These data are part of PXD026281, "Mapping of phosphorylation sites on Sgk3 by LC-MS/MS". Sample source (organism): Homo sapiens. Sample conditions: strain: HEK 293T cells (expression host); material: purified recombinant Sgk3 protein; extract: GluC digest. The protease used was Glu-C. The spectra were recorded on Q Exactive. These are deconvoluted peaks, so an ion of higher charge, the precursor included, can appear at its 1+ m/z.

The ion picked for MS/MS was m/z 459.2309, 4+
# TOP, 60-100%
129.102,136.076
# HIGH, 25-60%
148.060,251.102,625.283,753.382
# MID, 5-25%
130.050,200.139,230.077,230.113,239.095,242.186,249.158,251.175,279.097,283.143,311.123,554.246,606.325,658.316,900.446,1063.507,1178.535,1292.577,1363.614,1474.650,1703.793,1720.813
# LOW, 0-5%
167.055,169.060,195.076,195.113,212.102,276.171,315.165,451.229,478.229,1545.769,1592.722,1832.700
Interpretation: LKTQANDYFKAKDYE
Assignment confidence: 99%
Mods: none
Mass error: +0.0 ppm
Bond coverage: 12 of 14
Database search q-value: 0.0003
From protein: Serine/threonine-protein phosphatase 5 (PPP5C, P53041)
Species: Homo sapiens
Precursor neutral mass: 1832.894 Da
Assignments: y1-H2O at 130.050 | imm(Y) at 136.076 | y1 at 148.060 | int KA at 200.139 | int TQ-H2O at 212.102 | int ND at 230.077 | int TQ at 230.113 | b2 at 242.186 | int DY-CO at 251.102 | int FK at 276.171 | int DY at 279.097 | y2 at 311.123 | int AKD at 315.165 | int AKDY at 478.229 | y4 at 554.246 | y5 at 625.283 | y6 at 753.382 | y7 at 900.446 | y8 at 1063.507 | y9 at 1178.535 | y10 at 1292.577 | y11 at 1363.614 | y12-NH3 at 1474.650 | y13 at 1592.722 | y14-NH3 at 1703.793 | y14 at 1720.813